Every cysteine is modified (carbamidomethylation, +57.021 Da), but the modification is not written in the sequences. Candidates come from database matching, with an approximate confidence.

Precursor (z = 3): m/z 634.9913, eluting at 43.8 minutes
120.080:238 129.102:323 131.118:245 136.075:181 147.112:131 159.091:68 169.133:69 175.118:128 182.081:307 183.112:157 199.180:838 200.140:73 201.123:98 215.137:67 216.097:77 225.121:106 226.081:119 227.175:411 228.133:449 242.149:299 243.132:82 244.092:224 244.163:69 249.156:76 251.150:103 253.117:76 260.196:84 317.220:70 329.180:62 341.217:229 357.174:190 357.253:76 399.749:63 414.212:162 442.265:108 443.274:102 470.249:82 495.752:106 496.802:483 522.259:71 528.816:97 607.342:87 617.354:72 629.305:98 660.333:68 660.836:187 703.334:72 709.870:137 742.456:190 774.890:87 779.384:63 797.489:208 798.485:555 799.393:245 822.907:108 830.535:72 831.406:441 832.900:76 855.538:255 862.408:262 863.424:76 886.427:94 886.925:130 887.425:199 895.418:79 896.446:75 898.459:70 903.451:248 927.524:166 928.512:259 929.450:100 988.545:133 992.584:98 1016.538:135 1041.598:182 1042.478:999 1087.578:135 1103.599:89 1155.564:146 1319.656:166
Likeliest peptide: LQNEVSELKNELEMAR [0.90]
Modified residues: none
Elemental formula: C79H135N23O29S
Mass error: +0.2 ppm
Share of listed intensity explained: 18%
Bond coverage: 7 of 15
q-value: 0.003
Protein match: Spindle-defective protein 5 (spd-5, P91349)
Taxon: Caenorhabditis elegans
Precursor neutral mass: 1901.952 Da
Order not shown by the fragments: L1-Q2, N3-E4, S6-E7, N10-A15
Ion assignments: 175.118 is y1; 862.408 is y7; 495.752 is y8^2; 1103.599 is y9; 1319.656 is y11; 660.333 is y11^2; 709.870 is y12^2; 831.406 is y14^2; 242.149 is b2; 822.907 is y14-NH3^2; 886.427 is y15-H2O^2; 886.925 is y15-NH3^2; 225.121 is b2-NH3; 896.446 is b8-NH3; 629.305 is p-NH3^3; 887.425 is y15-NH3^2 M+1

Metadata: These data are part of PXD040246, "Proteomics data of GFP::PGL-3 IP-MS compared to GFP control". Sample origin: Caenorhabditis elegans. Sample conditions: material: embryos; treatment: heat stress (26 °C); extract: GFP-Trap immunoprecipitation. Peptides were generated by digestion with trypsin. The peptide ions were fragmented by HCD; the mass spectrometer was Orbitrap Exploris 480.